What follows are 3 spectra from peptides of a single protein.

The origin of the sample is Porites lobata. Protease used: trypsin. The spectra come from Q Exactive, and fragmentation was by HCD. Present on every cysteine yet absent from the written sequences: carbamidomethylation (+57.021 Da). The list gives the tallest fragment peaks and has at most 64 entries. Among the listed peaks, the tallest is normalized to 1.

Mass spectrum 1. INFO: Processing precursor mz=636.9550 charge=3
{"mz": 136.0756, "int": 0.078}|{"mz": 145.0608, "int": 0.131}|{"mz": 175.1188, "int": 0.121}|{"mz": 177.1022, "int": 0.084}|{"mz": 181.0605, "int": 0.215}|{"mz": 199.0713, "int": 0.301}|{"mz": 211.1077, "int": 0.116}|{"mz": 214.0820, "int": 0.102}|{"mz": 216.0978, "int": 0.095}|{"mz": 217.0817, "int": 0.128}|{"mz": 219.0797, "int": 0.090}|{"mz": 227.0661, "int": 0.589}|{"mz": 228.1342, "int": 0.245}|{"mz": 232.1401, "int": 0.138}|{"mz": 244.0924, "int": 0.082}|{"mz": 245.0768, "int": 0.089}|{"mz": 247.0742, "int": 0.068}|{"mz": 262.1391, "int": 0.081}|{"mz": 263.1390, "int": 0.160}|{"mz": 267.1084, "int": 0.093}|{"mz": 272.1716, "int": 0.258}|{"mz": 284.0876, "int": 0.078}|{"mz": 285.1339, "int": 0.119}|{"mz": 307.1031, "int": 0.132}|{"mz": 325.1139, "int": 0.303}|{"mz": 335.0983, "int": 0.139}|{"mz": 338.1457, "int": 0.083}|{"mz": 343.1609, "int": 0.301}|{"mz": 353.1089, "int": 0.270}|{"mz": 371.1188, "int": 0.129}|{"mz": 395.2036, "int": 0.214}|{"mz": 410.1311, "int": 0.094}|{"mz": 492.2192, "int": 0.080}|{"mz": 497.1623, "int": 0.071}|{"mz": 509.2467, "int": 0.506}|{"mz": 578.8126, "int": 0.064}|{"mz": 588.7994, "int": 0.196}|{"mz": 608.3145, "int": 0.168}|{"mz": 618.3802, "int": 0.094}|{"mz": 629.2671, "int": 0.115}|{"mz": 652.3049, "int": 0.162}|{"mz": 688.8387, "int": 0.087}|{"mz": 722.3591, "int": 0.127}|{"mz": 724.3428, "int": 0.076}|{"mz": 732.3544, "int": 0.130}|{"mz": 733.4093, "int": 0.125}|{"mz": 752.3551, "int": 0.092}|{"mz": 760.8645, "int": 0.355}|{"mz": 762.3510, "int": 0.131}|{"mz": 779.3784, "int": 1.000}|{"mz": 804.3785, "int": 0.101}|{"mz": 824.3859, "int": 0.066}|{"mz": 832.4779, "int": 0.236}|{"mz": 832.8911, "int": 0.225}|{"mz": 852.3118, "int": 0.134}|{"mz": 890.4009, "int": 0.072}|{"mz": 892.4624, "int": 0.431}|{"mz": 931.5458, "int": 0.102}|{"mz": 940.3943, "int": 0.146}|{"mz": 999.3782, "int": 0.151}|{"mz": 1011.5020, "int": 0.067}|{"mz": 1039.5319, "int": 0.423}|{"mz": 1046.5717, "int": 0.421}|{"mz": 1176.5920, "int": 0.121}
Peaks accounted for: 175.12: y1 +R | 232.14: y2 +G | 395.20: y3 +Y | 509.25: y4 +N | 608.31: y5 +V | 722.36: y6 +N | 779.38: y7 +G | 892.46: y8 +I | 1039.53: y9 +F | 1176.59: y10 +H | 588.80: y10(2+) | 688.84: y12(2+) +AE | 732.35: y13(2+) +S | 760.86: y14(2+) +G | 804.38: y15(2+) +S | 832.89: y16(2+) +G | 890.40: y17(2+) +D | 245.08: b2 +ED | 492.22: y4-NH3 | 762.35: y7-NH3 | 752.36: y14-NH3(2+) | 824.39: y16-NH3(2+) | 227.07: b2-H2O | 284.09: b3-H2O | 371.12: b4-H2O | 852.31: b9-H2O | 999.38: b10-H2O | 217.08: a2 | 145.06: int GS | 216.10: int GSA | 267.11: int EH | 285.13: int HF | 338.15: int AEH | 136.08: imm Y
Leading candidate: EDGSGSAEHFIGNVNYGR (prob. 99%)
Another precursor seems to contribute: VQDVVDGITTVK [z=2] - 228.13: b2 | 343.16: b3 | 618.38: y6 | 733.41: y7 | 832.48: y8 | 931.55: y9 | 1046.57: y10

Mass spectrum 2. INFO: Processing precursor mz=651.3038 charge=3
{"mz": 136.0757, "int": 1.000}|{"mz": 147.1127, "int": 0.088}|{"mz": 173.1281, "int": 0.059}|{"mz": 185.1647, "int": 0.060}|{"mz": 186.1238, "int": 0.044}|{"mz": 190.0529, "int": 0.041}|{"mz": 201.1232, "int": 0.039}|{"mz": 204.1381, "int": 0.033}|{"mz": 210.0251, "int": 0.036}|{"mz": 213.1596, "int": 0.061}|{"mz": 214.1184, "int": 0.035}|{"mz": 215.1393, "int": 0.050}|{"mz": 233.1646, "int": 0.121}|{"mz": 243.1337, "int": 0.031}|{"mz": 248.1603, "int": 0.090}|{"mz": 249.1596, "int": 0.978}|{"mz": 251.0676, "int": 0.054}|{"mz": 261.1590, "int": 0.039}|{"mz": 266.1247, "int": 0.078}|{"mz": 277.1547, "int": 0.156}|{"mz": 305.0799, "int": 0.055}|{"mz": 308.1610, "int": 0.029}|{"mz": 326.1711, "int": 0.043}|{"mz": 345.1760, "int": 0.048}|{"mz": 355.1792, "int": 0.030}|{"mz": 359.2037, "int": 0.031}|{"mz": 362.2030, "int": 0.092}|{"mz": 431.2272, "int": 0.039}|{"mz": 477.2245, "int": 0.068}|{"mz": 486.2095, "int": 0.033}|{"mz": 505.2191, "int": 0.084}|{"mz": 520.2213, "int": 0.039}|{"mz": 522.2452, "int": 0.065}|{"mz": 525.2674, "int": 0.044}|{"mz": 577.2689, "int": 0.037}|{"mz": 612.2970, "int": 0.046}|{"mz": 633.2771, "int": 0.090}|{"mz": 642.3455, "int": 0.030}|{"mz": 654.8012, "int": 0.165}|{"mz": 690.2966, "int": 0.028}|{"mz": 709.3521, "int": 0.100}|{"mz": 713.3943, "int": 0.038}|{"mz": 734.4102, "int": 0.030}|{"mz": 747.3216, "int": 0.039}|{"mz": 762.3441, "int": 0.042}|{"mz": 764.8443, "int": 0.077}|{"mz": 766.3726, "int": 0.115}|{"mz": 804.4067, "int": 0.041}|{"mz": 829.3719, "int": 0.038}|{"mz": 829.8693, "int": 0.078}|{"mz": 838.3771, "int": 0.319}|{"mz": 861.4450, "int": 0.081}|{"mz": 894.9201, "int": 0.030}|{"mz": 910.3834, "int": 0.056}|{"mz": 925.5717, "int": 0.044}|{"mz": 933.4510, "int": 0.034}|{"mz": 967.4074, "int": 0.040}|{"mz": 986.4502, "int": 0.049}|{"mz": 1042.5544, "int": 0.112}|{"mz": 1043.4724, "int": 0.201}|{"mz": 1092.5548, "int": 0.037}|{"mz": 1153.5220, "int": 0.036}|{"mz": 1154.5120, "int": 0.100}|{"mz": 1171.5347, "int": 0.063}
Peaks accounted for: 147.11: y1 +K | 248.16: y2 +T | 362.20: y3 +N | 525.27: y4 +Y | 612.30: y5 +S | 709.35: y6 +P | 355.18: y6(2+) | 766.37: y7 +G | 986.45: y9 +GY | 1043.47: y10 +G | 522.25: y10(2+) | 1171.53: y11 +Q | 654.80: y12(2+) +H | 764.84: y14(2+) +GY | 838.38: y15(2+) +F | 894.92: y16(2+) +I | 277.15: b2 +YI | 345.18: y3-NH3 | 1153.52: y11-H2O | 1154.51: y11-NH3 | 577.27: y11-H2O(2+) | 829.37: y15-H2O(2+) | 829.87: y15-NH3(2+) | 249.16: a2 | 233.16: int IF-CO | 261.16: int IF | 266.12: int HQ | 486.21: int GYHQ | 505.22: int FGYH | 136.08: imm Y
Leading candidate: YIFGYHQGGYGPSYNTK (prob. 99%)

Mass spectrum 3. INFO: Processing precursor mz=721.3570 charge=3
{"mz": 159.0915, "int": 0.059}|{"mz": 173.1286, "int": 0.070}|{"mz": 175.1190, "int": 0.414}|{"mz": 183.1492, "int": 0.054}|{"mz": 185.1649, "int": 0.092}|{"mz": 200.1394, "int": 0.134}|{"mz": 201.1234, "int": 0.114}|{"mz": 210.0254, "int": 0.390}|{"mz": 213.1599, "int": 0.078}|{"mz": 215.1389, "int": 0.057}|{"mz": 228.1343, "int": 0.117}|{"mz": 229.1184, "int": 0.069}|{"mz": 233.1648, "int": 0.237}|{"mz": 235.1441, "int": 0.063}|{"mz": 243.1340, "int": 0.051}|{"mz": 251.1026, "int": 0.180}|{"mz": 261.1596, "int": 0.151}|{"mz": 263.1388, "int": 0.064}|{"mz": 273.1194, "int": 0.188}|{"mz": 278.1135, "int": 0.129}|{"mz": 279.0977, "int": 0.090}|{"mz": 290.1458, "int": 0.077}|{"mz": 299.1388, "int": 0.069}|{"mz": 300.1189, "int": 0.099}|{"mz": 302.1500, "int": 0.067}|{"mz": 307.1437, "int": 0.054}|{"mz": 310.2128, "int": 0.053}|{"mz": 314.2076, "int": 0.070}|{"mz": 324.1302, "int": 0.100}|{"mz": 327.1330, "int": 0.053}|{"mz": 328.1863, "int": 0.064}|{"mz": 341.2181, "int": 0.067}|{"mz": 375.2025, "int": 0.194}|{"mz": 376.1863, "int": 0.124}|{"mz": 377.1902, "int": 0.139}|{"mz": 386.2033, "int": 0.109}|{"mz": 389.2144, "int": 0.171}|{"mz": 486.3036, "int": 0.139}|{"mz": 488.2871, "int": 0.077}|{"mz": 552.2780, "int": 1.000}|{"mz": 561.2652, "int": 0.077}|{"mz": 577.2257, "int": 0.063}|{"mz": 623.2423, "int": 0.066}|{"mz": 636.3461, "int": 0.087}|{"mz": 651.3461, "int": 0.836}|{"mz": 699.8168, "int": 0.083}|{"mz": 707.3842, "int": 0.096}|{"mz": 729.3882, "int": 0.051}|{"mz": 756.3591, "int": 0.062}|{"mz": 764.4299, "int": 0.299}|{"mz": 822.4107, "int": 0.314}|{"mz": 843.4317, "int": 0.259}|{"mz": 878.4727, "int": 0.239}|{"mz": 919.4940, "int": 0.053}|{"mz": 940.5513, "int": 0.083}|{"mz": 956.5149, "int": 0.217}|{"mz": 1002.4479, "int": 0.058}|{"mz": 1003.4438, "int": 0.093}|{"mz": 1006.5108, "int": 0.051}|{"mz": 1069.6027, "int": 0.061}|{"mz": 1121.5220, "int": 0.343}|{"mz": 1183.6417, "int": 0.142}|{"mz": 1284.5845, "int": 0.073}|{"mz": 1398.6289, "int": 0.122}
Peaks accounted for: 175.12: y1 +R | 290.15: y2 +D | 389.21: y3 +V | 552.28: y4 +Y | 651.35: y5 +V | 764.43: y6 +L | 878.47: y7 +N | 273.12: b3 +SGQ | 386.20: b4 +L | 636.35: b6 +IH | 707.38: b7 +A | 822.41: b8 +D | 1121.52: b11 +PSD | 561.27: b11(2+) | 1284.58: b12 +Y | 1398.63: b13 +N | 699.82: b13(2+) | 756.36: b14(2+) +L | 185.16: int LV-CO | 200.14: int NL-CO | 213.16: int LV | 228.13: int NL | 235.14: int VY-CO | 251.10: int DY-CO | 263.14: int VY | 278.11: int YN | 279.10: int DY | 300.12: int DPS | 324.13: int HAD | 577.23: int PSDYN
Leading candidate: SGQLIHADPSDYNLVYVDR (prob. 99%)

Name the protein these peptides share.
Alpha-glucosidase (PLOB_00004535, A0ABN8N9R5).

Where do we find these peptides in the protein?
SGQLIHADPSDYNLVYVDR (122-140), YIFGYHQGGYGPSYNTK (310-326), EDGSGSAEHFIGNVNYGR (422-439).

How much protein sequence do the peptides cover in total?
6% (54 of 953 residues).